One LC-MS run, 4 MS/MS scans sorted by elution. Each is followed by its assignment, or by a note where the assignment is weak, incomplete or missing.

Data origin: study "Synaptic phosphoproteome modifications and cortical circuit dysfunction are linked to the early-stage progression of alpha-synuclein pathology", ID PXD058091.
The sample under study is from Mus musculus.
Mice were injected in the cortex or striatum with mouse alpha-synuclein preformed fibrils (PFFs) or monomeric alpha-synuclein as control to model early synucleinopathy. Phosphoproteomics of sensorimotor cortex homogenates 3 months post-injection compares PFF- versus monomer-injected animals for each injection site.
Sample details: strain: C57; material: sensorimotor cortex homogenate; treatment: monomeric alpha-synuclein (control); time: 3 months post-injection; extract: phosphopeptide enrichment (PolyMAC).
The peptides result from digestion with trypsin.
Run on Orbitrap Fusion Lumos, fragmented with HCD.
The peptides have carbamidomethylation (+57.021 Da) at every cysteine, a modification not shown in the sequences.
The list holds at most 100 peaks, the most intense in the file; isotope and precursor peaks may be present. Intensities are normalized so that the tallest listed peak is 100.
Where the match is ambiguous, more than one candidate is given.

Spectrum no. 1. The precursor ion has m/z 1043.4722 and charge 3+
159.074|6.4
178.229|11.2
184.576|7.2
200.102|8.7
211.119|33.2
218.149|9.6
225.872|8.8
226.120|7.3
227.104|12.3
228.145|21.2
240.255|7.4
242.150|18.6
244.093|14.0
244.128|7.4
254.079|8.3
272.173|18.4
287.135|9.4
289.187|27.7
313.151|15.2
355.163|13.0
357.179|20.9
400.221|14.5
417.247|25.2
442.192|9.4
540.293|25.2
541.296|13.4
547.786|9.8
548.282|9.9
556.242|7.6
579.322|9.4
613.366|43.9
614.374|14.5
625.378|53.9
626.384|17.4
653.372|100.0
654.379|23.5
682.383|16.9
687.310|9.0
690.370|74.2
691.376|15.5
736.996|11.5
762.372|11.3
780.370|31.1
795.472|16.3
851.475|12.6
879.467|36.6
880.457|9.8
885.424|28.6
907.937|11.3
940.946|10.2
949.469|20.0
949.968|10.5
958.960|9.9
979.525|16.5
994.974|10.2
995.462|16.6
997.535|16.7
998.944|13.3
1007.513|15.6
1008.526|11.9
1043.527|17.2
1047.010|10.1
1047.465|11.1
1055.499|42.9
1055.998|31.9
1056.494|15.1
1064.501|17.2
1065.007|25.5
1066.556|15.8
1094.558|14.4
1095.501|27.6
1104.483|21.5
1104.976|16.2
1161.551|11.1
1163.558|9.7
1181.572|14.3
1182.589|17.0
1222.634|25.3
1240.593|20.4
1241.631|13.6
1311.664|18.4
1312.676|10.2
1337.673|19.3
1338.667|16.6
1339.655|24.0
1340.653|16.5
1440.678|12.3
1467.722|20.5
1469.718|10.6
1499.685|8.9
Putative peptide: ARPSQLPEQSSSAQQN(+0.98)GS(+79.97)VSDIS(+79.97)PVQAAK [80%]; else ARPSQLPEQSSSAQQNGS(+79.97)VSDIS(+79.97)PVQAAK picked at isotope +1 [5%]
Protein: Kinesin-like protein KIF2A (Kif2a, P28740)
Matched peaks, taking the likeliest candidate: 211.119 = b2-NH3, 218.149 = y2, 228.145 = b2, 287.135 = int SAQ, 289.187 = y3, 313.151 = int PSQ, 355.163 = int PEQ, 400.221 = y4-NH3, 417.247 = y4, 442.192 = int PEQS, 540.293 = b5, 541.296 = b5+i, 547.786 = b10²⁺, 548.282 = b10²⁺+i, 613.366 = y6, 614.374 = y6+i, 625.378 = a6, 626.384 = a6+i, 653.372 = b6, 654.379 = b6+i, 682.383 = y7-H3PO4, 780.370 = y7, 795.472 = y8-H3PO4, 851.475 = a8, 879.467 = b8, 979.525 = a9, 997.535 = y10-H3PO4, 1007.513 = b9, 1066.556 = a10, 1094.558 = b10, 1095.501 = y10, 1163.558 = b11-H2O, 1181.572 = b11, 1311.664 = a13, 1312.676 = a13+i, 1339.655 = b13, 1340.653 = b13+i, 1467.722 = b14

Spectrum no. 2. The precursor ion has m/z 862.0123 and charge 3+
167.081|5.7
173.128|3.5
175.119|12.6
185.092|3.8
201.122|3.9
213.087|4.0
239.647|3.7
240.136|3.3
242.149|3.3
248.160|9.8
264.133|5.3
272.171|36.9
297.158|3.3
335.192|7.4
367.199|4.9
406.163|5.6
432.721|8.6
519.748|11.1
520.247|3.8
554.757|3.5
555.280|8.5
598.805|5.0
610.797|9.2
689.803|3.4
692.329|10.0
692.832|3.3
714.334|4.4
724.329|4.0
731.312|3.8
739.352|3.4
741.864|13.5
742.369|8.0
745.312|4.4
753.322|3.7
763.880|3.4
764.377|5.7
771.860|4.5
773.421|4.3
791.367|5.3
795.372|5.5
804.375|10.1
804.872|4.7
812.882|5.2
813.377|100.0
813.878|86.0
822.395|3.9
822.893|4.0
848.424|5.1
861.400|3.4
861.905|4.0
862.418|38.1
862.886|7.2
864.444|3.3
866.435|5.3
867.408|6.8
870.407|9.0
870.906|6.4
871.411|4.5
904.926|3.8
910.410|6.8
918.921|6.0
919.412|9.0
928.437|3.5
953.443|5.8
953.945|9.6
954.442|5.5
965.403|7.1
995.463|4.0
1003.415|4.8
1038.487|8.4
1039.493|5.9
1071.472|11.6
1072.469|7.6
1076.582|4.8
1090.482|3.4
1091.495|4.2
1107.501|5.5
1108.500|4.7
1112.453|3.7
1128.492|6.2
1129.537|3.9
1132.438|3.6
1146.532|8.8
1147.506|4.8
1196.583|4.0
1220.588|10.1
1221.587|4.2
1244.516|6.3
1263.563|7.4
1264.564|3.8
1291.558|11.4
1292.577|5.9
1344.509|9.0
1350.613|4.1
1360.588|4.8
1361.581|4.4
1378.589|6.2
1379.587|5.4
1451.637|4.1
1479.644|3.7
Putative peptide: LSTT(+79.97)PS(+79.97)PTNS(+79.97)LHEDGVDDFRR [30%]; else LST(+79.97)TPS(+79.97)PTNS(+79.97)LHEDGVDDFRR [10%]; else LST(+79.97)T(+79.97)PSPTNS(+79.97)LHEDGVDDFRR [10%]
Matched peaks, taking the likeliest candidate: 173.128 = a2, 175.119 = y1, 201.122 = b2, 239.647 = y3²⁺, 297.158 = y4²⁺, 432.721 = y7²⁺, 554.757 = y9²⁺, 714.334 = y12-H3PO4²⁺, 864.444 = y7, 870.407 = y15-H3PO4²⁺, 870.906 = y15-H3PO4²⁺+i, 871.411 = y15-H3PO4²⁺+2i, 919.412 = y15²⁺, 1090.482 = y9-H2O, 1091.495 = y9-NH3

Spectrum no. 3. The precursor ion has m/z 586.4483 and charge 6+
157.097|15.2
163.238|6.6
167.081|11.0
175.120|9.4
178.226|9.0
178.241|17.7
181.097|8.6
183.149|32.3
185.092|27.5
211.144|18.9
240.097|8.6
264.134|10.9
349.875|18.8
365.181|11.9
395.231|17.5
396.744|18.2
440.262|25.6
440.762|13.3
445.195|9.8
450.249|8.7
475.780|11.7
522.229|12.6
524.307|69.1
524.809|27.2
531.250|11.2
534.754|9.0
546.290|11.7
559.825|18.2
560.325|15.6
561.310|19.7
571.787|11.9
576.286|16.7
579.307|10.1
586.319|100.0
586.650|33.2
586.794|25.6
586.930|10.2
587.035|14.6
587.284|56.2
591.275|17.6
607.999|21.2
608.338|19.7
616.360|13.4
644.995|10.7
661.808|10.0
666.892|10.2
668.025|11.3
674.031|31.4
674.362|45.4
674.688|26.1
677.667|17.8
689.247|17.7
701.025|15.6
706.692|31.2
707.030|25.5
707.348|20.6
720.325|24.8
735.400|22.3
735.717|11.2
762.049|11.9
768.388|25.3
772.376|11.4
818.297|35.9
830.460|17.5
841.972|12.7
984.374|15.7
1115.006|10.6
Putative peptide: T(+79.97)PSPPEEPS(+79.97)PLPSPTASPN(+0.98)HTLAPASPAPVRPR [30%]; else T(+79.97)PSPPEEPSPLPSPTAS(+79.97)PNHTLAPASPAPVRPR picked at isotope +1 [20%]; else T(+79.97)PSPPEEPS(+79.97)PLPSPTASPNHTLAPASPAPVRPR picked at isotope +1 [15%]; else T(+79.97)PSPPEEPSPLPS(+79.97)PTASPNHTLAPASPAPVRPR picked at isotope +1 [15%]
Matched peaks, taking the likeliest candidate: 175.120 = y1, 181.097 = b2-H3PO4, 349.875 = y10³⁺, 365.181 = b4-H3PO4, 395.231 = int PLPS, 396.744 = y7²⁺, 440.262 = y8²⁺, 440.762 = y8²⁺+i, 475.780 = y9²⁺, 524.307 = y10²⁺, 524.809 = y10²⁺+i, 559.825 = y11²⁺, 560.325 = y11²⁺+i, 561.310 = y16³⁺, 591.275 = b6-H3PO4, 666.892 = y13²⁺, 720.325 = b7-H3PO4, 818.297 = b7, 984.374 = b9-H3PO4

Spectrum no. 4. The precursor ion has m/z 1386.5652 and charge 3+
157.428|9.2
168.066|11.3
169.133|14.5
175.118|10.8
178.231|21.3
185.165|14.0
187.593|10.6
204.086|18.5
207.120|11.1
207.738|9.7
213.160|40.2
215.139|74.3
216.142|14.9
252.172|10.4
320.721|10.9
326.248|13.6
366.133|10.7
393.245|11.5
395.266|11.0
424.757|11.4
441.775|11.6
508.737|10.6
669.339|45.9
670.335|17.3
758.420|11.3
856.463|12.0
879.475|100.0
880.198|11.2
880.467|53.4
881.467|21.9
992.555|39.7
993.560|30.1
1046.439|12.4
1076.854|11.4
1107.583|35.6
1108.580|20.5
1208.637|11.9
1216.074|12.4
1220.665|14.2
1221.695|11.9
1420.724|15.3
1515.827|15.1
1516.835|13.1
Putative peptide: EADLS(+79.97)DQYEAACESACSEAES(+79.97)TTAEALDLPLPSYFR picked at isotope +1 [10%]; else EADLS(+79.97)DQYEAACESACSEAESTT(+79.97)AEALDLPLPSYFR picked at isotope +1 [10%]; else EADLS(+79.97)DQYEAACESACSEAEST(+79.97)TAEALDLPLPSYFR picked at isotope +1 [10%]; else EADLS(+79.97)DQYEAACESACS(+79.97)EAESTTAEALDLPLPSYFR picked at isotope +1 [5%]
Matched peaks, taking the likeliest candidate: 175.118 = y1, 669.339 = y5, 879.475 = y7, 992.555 = y8, 993.560 = y8+i, 1107.583 = y9, 1108.580 = y9+i, 1220.665 = y10, 1420.724 = y12